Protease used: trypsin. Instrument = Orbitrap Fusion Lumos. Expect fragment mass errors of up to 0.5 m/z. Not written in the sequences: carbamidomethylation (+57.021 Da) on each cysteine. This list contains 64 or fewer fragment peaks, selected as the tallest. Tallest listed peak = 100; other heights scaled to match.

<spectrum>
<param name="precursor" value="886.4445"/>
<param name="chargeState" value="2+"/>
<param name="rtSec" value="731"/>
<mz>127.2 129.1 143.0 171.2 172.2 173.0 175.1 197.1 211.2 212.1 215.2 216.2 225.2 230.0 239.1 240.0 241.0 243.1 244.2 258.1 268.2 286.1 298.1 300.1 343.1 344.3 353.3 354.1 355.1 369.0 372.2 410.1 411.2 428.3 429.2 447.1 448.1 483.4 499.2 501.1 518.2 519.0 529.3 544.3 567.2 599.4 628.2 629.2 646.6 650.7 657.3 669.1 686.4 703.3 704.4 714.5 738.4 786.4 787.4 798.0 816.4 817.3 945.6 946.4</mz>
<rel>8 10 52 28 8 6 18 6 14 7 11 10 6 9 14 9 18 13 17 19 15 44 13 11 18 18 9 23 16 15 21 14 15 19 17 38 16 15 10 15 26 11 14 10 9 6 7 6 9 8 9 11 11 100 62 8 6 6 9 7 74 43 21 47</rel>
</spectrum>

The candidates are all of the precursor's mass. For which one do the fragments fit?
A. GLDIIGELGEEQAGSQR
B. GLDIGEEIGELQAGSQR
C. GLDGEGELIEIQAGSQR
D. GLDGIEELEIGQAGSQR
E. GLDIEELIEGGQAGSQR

Result: D, GLDGIEELEIGQAGSQR.

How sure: 0.99
Identified fragments: 703.3 y7, 816.4 y8, 143.0 a2, 286.1 b3, 817.3 y8 iso1, 447.1 y4, 171.2 b2, 518.2 y5, 945.6 y9, 258.1 a3, 428.3 a5, 175.1 y1, 343.1 b4, 448.1 y4 iso1, 686.4 a7 or y7-17, 519.0 y5 iso1, 567.2 b6-18, 714.5 b7, 628.2 y6-18